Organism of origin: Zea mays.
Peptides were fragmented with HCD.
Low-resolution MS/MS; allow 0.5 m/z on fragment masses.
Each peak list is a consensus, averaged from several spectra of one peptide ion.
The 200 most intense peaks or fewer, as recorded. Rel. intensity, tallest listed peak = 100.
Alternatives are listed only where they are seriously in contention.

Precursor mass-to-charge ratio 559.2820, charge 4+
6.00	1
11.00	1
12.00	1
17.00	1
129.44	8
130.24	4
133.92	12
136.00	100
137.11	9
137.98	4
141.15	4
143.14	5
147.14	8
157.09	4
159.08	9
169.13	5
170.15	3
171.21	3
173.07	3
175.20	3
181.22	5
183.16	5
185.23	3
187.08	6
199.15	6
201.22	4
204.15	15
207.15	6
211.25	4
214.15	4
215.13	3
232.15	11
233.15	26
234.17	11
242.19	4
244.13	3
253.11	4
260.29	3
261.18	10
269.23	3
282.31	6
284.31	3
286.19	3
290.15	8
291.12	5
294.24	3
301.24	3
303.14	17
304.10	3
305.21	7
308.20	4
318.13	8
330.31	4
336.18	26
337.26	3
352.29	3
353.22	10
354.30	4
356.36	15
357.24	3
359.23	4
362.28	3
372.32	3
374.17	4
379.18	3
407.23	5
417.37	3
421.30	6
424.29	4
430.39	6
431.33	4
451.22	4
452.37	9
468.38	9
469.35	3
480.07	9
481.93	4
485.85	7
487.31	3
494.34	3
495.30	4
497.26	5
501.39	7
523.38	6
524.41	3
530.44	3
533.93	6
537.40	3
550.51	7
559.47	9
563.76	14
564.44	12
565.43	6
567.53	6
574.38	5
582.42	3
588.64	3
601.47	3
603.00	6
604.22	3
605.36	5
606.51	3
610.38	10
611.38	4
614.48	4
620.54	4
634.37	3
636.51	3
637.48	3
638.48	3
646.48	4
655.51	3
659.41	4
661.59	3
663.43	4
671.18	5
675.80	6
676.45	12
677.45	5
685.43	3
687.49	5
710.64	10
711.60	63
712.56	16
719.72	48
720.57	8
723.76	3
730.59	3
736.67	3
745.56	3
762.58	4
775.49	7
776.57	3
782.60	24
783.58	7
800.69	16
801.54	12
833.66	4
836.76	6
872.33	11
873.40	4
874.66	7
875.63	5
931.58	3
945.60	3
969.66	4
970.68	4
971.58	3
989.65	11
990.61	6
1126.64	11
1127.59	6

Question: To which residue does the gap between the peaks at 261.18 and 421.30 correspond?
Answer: Peak-to-peak difference 160.12; matches cysteine (C) with carbamidomethylation, residue mass 160.03.

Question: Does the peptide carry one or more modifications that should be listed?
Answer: Yes, the following: carbamidomethylation on C3.

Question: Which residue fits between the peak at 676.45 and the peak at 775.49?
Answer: Observed 99.04, residue mass 99.07, matched to valine (V).

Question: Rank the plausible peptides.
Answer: FLC(+57.02)AAAYPTIHDVVAHYASK [0.99]

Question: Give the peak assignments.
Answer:
136.00 imm(Y)
147.14 y1
233.15 a2
261.18 b2
303.14 y5 2+
305.21 y3
421.30 b3
468.38 y4
469.35 y4 iso1
480.07 y13 3+
563.76 y10 2+
605.36 y5
634.37 b6
676.45 y6
677.45 y6 iso1
710.64 y13-H2O 2+
719.72 y13 2+
775.49 y7
776.57 y7 iso1
872.33 y16 2+
874.66 y8
875.63 y8 iso1
989.65 y9
990.61 y9 iso1
1126.64 y10
1127.59 y10 iso1

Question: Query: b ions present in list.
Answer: b2, b3 and b6.

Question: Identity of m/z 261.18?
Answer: The annotation at m/z 261.18 is b2, which stands for the first 2 residues (FL), charge 1+.

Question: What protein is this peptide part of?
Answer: NADPH HC-toxin reductase 1 (Hm1, O49163), residues 276 to 295.